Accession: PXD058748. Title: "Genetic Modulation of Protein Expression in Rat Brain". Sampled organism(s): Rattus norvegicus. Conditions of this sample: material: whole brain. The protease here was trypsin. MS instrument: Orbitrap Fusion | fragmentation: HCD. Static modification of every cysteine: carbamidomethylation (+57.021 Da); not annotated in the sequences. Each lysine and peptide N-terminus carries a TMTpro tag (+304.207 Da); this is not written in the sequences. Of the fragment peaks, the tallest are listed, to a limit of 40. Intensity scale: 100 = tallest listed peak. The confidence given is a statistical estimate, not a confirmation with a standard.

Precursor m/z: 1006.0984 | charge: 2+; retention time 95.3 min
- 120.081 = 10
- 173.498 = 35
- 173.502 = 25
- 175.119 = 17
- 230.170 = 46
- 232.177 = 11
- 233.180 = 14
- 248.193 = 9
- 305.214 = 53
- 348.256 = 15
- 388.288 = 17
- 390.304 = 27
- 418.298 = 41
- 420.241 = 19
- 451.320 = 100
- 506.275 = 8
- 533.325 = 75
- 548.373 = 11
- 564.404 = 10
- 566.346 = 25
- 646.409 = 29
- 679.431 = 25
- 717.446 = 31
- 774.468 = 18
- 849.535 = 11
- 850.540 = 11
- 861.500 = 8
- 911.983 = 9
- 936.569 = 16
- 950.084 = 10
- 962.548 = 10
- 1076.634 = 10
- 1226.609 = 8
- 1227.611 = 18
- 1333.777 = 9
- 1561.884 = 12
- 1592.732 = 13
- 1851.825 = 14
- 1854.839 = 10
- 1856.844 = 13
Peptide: IDLAGSTLSGILDK
Confidence: very high
Modifications: only the fixed ones; Molecular formula: C77[13C]14H157N17[15N]4O28; Theoretical neutral mass: 2010.1858 Da; Intensity explained: 56%; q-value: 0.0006; From protein: SH3 domain-containing kinase-binding protein 1 (Sh3kbp1, Q925Q9); Species: Rattus norvegicus
Matched peaks: 451.320 (y1 +K) | 566.346 (y2 +D) | 679.431 (y3 +L) | 849.535 (y5 +GI) | 936.569 (y6 +S) | 418.298 (b1 +I) | 533.325 (b2 +D) | 646.409 (b3 +L) | 717.446 (b4 +A) | 774.468 (b5 +G) | 861.500 (b6 +S) | 962.548 (b7 +T) | 390.304 (a1) | 305.214 (intact tag) | 850.540 (y5 isotope)